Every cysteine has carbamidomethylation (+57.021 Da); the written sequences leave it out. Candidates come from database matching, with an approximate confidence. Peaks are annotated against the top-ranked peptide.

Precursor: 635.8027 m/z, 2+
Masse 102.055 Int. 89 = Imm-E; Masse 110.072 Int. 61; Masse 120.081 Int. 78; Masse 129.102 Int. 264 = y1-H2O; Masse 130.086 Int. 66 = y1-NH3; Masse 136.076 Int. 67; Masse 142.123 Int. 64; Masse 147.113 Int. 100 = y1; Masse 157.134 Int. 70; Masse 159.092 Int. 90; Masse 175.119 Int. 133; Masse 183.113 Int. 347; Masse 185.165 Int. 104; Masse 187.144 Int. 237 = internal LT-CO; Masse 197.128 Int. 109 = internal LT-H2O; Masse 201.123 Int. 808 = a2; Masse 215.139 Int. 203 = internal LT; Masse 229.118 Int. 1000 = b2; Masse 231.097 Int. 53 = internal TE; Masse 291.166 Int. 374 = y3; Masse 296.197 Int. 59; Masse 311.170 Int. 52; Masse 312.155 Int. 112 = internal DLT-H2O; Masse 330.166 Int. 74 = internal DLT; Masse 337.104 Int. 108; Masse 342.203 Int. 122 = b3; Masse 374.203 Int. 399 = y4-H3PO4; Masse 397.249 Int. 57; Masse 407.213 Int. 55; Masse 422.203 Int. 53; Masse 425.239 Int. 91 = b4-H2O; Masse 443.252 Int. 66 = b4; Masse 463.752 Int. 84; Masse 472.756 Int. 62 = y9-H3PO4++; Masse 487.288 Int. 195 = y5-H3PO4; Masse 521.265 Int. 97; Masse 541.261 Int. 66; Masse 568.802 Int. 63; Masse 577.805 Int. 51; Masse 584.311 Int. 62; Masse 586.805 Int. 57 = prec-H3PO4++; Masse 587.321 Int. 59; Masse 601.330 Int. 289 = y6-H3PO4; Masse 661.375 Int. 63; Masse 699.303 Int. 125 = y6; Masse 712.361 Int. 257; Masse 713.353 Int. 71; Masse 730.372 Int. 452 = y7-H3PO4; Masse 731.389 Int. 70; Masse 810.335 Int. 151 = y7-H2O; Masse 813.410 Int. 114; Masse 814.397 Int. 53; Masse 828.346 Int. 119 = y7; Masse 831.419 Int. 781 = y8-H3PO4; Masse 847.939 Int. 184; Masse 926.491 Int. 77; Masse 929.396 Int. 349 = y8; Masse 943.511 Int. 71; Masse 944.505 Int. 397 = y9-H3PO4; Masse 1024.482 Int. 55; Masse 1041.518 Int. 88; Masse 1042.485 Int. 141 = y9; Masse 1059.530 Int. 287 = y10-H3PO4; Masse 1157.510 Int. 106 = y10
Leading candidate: LDLTENLT[Phospho]GSK, fairly confident, 90% / LDLTENLTGS[Phospho]K, doubtful, 10%
The peaks do not settle the modification site.
Modifications: phosphorylation on T8 | Theoretical neutral mass: 1269.5854 Da | Protein match: Proliferation marker protein Ki-67 (MKI67, P46013) | Species: Homo sapiens | Residues the ladder does not order: N6-T8, G9-S10

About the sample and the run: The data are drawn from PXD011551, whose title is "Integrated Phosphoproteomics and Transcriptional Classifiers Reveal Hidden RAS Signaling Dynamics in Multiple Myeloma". Origin (species): Homo sapiens. Recorded for this sample: health: multiple myeloma; strain: MM.1S; extract: phosphopeptide enrichment (Fe3+-IMAC). The peptides come from proteins digested with trypsin. Acquired on Q Exactive Plus with HCD.